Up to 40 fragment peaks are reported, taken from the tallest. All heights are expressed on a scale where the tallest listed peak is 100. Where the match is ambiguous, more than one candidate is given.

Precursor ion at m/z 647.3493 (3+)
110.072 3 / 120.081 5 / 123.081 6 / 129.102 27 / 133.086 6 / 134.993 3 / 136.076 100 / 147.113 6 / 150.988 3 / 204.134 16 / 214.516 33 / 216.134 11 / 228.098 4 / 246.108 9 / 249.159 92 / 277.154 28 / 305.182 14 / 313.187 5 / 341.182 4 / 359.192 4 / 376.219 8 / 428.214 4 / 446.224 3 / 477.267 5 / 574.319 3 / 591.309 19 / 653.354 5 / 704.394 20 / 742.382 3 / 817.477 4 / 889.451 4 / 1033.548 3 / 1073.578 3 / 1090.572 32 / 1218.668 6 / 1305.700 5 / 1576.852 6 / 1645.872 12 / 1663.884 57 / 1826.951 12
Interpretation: IYSGTLSKGDTILNTATGK 0.99
Precursor error: -0.1 ppm | Explained intensity: 85% | Cleavages seen: 15 of 18 | Source protein: Elongation factor G 1 (fusA, P28371) | Position in protein: 328-346 | Species: Synechocystis sp. | Neutral mass: 1939.026 Da | Order not shown by the fragments: G4-L6, D10-T11
Fragment assignments: 129.102 -> y(1)-H2O, 136.076 -> imm. Y, 147.113 -> y(1), 204.134 -> y(2), 216.134 -> internal SK, 228.098 -> internal SGT-H2O, 246.108 -> internal SGT, 249.159 -> a(2), 277.154 -> b(2), 305.182 -> y(3), 359.192 -> y(4)-NH3, 376.219 -> y(4), 477.267 -> y(5), 591.309 -> y(6), 653.354 -> y(13)++, 704.394 -> y(7), 817.477 -> y(8), 1033.548 -> y(10), 1090.572 -> y(11), 1218.668 -> y(12), 1305.700 -> y(13), 1576.852 -> y(16), 1645.872 -> y(17)-H2O, 1663.884 -> y(17), 1826.951 -> y(18)

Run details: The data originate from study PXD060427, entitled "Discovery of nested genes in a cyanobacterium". Organism(s): Synechocystis sp. PCC 6803. Protein digestion was performed with trypsin. Instrument of acquisition: Q Exactive HF. These are deconvoluted peaks, so an ion of higher charge, the precursor included, can appear at its 1+ m/z.